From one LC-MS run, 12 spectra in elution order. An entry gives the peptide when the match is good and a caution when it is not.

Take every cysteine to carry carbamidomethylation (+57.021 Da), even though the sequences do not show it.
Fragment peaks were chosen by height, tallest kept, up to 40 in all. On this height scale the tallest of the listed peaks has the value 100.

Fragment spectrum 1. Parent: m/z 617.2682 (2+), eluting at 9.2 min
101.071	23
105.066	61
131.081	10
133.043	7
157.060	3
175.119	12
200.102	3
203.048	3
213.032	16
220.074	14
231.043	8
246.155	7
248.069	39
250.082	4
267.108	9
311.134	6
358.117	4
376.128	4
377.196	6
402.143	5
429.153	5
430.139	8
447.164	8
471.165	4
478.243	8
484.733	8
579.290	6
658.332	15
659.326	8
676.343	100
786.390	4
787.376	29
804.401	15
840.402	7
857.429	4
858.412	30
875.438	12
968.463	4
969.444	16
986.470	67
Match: SCQAQ[Ammonia-loss]PTTMAR
ID confidence: 0.40
Runners-up: SCQ[Ammonia-loss]AQPTTMAR (confidence 0.15)
Labelled peaks (first sequence): 175.119: y_1 | 246.155: y_2 | 377.196: y_3 | 478.243: y_4 | 579.290: y_5 | 676.343: y_6 | 787.376: y_7 | 858.412: y_8 | 986.470: y_9 | 248.069: b_2 | 376.128: b_3 | 447.164: b_4 | 658.332: y_6-18 | 840.402: y_8-18 | 968.463: y_9-18 | 969.444: y_9-17 | 484.733: y_9-18^2 | 358.117: b_3-18 | 429.153: b_4-18 | 430.139: b_4-17 | 220.074: a_2 | 200.102: int. QA | 311.134: int. QAQ[Ammonia-loss] | 471.165: int. CQAQ[Ammonia-loss] | 101.071: imm Q | 133.043: imm C(cam)

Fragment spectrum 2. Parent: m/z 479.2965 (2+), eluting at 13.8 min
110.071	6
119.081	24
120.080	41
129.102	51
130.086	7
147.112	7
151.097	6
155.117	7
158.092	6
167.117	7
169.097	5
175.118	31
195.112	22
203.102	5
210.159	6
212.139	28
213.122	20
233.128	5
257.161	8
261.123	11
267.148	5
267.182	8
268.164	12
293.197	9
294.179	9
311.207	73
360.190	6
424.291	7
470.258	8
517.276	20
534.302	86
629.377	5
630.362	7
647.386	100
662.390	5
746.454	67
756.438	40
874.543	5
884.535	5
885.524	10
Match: T[Dehydrated]KVIPYVR
ID confidence: 0.90
Runners-up: none close
Labelled peaks: 175.118: y_1 | 534.302: y_4 | 647.386: y_5 | 746.454: y_6 | 874.543: y_7 | 212.139: b_2 | 311.207: b_3 | 424.291: b_4 | 158.092: y_1-17 | 257.161: y_2-17 | 517.276: y_4-17 | 630.362: y_5-17 | 195.112: b_2-17 | 293.197: b_3-18 | 294.179: b_3-17 | 233.128: int. PY-28 | 261.123: int. PY | 360.190: int. PYV

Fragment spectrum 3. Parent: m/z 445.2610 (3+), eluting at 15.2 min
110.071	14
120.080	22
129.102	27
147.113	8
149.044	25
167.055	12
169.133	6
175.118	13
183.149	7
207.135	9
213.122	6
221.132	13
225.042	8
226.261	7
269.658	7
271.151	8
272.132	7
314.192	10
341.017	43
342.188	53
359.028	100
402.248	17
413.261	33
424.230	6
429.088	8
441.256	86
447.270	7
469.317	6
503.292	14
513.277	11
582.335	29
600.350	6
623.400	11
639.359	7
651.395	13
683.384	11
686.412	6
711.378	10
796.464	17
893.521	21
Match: no peptide assigned

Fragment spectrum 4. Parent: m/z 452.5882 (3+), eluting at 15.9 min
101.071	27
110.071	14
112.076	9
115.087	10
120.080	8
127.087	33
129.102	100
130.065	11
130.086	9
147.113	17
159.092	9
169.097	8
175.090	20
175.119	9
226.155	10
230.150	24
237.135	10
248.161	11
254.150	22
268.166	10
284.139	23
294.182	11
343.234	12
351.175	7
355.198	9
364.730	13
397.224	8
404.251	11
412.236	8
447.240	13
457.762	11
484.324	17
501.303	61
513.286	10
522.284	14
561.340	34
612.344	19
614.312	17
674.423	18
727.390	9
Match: AMKPWIQPK[Formyl]TK
ID confidence: 0.90
Runners-up: none close
Labelled peaks: 147.113: y_1 | 248.161: y_2 | 404.251: y_3 | 501.303: y_4 | 614.312: b_5 | 727.390: b_6 | 129.102: y_1-18 | 130.086: y_1-17 | 230.150: y_2-18 | 355.198: b_6-18^2 | 175.090: a_2 | 397.224: int. PWI | 412.236: int. KPW | 101.071: imm Q | 159.092: imm W

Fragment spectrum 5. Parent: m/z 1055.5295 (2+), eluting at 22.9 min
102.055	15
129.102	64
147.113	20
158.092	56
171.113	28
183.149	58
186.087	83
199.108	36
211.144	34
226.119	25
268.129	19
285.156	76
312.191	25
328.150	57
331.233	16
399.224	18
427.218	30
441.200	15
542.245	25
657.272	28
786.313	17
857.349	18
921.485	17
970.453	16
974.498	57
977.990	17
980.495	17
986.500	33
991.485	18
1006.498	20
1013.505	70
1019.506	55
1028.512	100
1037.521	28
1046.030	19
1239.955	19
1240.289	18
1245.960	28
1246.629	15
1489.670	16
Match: TPEVDDEALEKFDK[Hex]ALK
ID confidence: 0.85
Runners-up: none close
Labelled peaks: 147.113: y_1 | 331.233: y_3 | 199.108: b_2 | 328.150: b_3 | 427.218: b_4 | 542.245: b_5 | 657.272: b_6 | 786.313: b_7 | 857.349: b_8 | 1489.670: b_13 | 129.102: y_1-18 | 171.113: a_2 | 399.224: a_4 | 441.200: int. PEVD | 102.055: imm E

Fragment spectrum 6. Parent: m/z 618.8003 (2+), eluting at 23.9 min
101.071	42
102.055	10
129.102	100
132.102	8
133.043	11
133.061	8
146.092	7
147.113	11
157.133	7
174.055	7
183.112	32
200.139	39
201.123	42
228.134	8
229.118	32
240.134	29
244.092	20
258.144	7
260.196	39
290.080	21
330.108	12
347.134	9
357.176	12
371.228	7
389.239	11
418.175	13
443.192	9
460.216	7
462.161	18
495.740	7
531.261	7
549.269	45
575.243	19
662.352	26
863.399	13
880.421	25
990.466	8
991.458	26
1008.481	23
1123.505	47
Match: LDQW[Dioxidation]LCEKL
ID confidence: 0.90
Runners-up: none close
Labelled peaks: 132.102: y_1 | 260.196: y_2 | 389.239: y_3 | 549.269: y_4 | 662.352: y_5 | 880.421: y_6 | 1008.481: y_7 | 1123.505: y_8 | 229.118: b_2 | 357.176: b_3 | 575.243: b_4 | 371.228: y_3-18 | 531.261: y_4-18 | 863.399: y_6-17 | 990.466: y_7-18 | 991.458: y_7-17 | 495.740: y_7-18^2 | 201.123: a_2 | 240.134: int. EK-18 | 244.092: int. DQ | 258.144: int. EK | 290.080: int. CE | 347.134: int. QW[Dioxidation] | 418.175: int. CEK | 460.216: int. QW[Dioxidation]L | 462.161: int. DQW[Dioxidation] | 101.071: imm Q | 102.055: imm E | 133.043: imm C(cam)

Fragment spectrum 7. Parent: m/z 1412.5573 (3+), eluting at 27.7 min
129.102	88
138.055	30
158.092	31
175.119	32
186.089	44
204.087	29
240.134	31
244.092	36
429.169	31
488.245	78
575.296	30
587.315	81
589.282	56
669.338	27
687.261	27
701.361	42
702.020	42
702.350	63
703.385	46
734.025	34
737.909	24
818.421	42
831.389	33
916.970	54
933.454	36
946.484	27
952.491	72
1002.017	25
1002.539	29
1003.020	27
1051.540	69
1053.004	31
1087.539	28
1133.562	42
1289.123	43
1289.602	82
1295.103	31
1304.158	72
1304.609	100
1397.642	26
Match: NANEEEYS[Phospho]IGS[Phospho]S[Phospho]S[Phospho]EESAEVATEEVKITVDDKHYQK
ID confidence: 0.15
Runners-up: NANEEEYS[Phospho]IGS[Phospho]S[Phospho]SEES[Phospho]AEVATEEVKITVDDKHYQK (confidence 0.15); NANEEEYS[Phospho]IGS[Phospho]SS[Phospho]EES[Phospho]AEVATEEVKITVDDKHYQK (confidence 0.15); NANEEEYS[Phospho]IGSS[Phospho]S[Phospho]EES[Phospho]AEVATEEVKITVDDKHYQK (confidence 0.15)
Labelled peaks (first sequence): 575.296: y_4 | 703.385: y_5 | 818.421: y_6 | 933.454: y_7 | 1133.562: y_9 | 916.970: y_15^2 | 952.491: y_16^2 | 1002.017: y_17^2 | 186.089: b_2 | 429.169: b_4 | 687.261: b_6 | 129.102: y_1-18 | 158.092: a_2

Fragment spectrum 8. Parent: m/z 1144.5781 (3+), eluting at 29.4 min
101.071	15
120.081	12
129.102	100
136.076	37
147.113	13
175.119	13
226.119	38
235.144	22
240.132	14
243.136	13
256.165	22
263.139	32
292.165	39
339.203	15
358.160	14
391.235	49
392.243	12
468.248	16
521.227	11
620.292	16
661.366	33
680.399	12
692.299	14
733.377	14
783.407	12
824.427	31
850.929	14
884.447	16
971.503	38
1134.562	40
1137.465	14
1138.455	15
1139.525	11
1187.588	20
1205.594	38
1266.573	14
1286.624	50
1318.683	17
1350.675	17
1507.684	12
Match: VYVEELKPTPEGDLEILLQKW[Oxidation]ENGECAQK
ID confidence: 0.30
Runners-up: none close
Labelled peaks: 147.113: y_1 | 692.299: y_6 | 1137.465: y_9 | 263.139: b_2 | 620.292: b_5 | 733.377: b_6 | 129.102: y_1-18 | 235.144: a_2 | 101.071: imm Q | 136.076: imm Y

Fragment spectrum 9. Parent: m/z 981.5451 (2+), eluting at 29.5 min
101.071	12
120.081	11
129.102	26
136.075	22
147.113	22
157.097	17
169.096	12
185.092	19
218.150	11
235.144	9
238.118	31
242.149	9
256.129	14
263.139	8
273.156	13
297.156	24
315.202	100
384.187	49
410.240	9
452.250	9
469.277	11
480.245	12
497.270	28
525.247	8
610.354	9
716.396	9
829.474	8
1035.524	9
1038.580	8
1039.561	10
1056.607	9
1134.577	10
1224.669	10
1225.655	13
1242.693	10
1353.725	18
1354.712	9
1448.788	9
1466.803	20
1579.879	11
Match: none found

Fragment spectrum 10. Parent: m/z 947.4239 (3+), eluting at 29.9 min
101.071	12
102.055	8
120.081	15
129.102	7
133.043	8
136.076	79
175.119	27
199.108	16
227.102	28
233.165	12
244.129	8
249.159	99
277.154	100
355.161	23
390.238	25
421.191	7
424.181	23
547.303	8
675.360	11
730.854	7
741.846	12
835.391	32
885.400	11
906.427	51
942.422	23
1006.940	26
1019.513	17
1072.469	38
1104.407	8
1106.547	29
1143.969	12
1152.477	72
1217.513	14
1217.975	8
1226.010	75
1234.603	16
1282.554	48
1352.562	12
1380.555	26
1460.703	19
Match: YLLFCMENSAEPEQSLACQCLVR with a sodium ion in place of a proton (+21.982 Da) (unlocalised)
ID confidence: 0.90
Runners-up: none close
Labelled peaks: 175.119: y_1 | 547.303: y_4 | 675.360: y_5 | 835.391: y_6 | 906.427: y_7 | 1019.513: y_8 | 1106.547: y_9 | 1234.603: y_10 | 1460.703: y_12 | 730.854: y_12^2 | 885.400: y_15^2 | 942.422: y_16^2 | 1006.940: y_17^2 | 1072.469: y_18^2 | 1152.477: y_19^2 | 1226.010: y_20^2 | 1282.554: y_21^2 | 277.154: b_2 | 390.238: b_3 | 1380.555: b_11 | 1143.969: y_19-17^2 | 249.159: a_2 | 1352.562: a_11 | 199.108: int. PE-28 | 227.102: int. PE | 355.161: int. PEQ | 421.191: int. LFC | 101.071: imm Q | 102.055: imm E | 120.081: imm F | 133.043: imm C(cam) | 136.076: imm Y

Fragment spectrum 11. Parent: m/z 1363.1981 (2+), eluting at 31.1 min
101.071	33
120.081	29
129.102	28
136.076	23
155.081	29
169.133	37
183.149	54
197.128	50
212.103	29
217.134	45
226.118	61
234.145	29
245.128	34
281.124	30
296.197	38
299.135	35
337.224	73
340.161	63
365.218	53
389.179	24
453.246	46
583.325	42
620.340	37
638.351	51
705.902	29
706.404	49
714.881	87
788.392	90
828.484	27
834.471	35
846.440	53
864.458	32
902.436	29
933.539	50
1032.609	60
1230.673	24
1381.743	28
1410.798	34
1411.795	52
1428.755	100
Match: FPQYLQYLYQGPIVLNPW[Oxidation]DQVK
ID confidence: 0.15
Runners-up: FPQYLQYLYQGPIVLNP[Oxidation]WDQVK (confidence 0.15)
Labelled peaks (first sequence): 788.392: y_6 | 902.436: y_7 | 1381.743: y_12 | 245.128: b_2 | 129.102: y_1-18 | 217.134: a_2 | 101.071: imm Q | 120.081: imm F | 136.076: imm Y

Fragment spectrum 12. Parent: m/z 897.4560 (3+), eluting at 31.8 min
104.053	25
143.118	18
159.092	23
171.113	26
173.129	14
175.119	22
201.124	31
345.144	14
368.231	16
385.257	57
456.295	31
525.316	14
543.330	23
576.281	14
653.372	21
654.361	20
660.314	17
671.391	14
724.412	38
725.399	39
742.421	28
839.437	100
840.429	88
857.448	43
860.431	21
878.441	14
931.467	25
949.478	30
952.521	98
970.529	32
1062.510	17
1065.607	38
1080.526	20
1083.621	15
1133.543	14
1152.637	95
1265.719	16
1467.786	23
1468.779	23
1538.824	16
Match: none found

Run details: Derived from Homo sapiens. Metaproteomes of ancient human teeth from historic sites were characterised by shotgun proteomics to identify human and microbial proteins and their origins. Several teeth were each analysed as multiple sub-samples, using an iterative database search strategy. The sample: material: ancient tooth. Proteolysis: trypsin. Note that the instrument was Orbitrap Exploris 480.